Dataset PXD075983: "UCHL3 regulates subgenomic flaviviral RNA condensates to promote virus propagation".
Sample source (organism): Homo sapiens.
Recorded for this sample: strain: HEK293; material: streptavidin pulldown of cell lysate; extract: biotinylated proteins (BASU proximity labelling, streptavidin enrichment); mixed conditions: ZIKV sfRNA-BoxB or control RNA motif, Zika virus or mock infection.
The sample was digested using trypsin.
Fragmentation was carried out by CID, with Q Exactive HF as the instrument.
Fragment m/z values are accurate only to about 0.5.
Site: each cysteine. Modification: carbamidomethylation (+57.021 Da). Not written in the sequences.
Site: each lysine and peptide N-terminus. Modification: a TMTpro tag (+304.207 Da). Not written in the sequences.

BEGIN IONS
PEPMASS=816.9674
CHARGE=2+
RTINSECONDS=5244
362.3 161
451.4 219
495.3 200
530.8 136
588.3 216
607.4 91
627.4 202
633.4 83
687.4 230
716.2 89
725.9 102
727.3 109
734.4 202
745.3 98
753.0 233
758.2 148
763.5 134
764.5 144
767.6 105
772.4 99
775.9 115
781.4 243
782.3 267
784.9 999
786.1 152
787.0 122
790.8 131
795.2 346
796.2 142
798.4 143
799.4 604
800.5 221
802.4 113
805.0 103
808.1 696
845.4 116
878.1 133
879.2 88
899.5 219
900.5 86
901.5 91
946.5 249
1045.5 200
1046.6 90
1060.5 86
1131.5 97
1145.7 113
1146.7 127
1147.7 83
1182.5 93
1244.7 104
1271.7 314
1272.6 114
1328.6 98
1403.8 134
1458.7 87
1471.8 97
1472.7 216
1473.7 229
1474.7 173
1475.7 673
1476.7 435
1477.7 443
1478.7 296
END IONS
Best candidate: GPEVTSNAALTLR
Confidence in the match: 99%
Theoretical neutral mass: 1631.9167 Da
Explained intensity: 24%
Source protein: A disintegrin and metalloproteinase with thrombospondin motifs 1 (ADAMTS1, Q9UHI8)
Protein positions: 318-330
Fragment annotation:
p-H2O²⁺: 808.1
y12: 1271.7
y9: 946.5
b4: 687.4
b3: 588.3
y12-H2O²⁺ or y6-NH3: 627.4
y10: 1045.5
b1: 362.3
y8: 845.4
y12+i: 1272.6
b10: 1244.7
b11-NH3: 1328.6
b9: 1131.5
y10+i: 1046.6
b12: 1458.7
b8: 1060.5